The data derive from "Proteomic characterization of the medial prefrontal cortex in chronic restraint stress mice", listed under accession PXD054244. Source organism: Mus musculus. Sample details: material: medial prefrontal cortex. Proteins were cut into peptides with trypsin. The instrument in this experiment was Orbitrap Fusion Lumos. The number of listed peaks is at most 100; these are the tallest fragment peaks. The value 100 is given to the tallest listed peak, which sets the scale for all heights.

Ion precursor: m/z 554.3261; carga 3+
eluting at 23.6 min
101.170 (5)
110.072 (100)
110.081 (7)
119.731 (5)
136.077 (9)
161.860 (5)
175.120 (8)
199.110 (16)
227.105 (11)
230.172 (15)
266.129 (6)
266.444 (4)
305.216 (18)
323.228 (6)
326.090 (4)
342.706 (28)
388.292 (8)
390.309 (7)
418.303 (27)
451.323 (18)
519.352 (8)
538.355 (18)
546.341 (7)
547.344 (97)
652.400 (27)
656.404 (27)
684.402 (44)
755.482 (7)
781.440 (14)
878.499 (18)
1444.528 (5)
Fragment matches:
451.323 y1+
538.355 y2+
652.400 y3+
781.440 y4+
878.499 y5+
418.303 b1+
547.344 b2+
684.402 b3+
342.706 b3++
390.309 a1+
519.352 a2+
656.404 a3+
199.110 int. PE-CO
227.105 int. PE
110.072 imm. H
305.216 tag ion
Putative IDs:
  (tmtpro)-IEHVPENSK(tmtpro) (secure)
Molecular formula: C61[13C]14H123N15[15N]4O22
Mass error: +7.4 ppm
Share of listed intensity explained: 83%
Bonds covered: 8 of 8
Species: Mus musculus
Measured neutral mass: 1659.956 Da
Residues the ladder does not order: none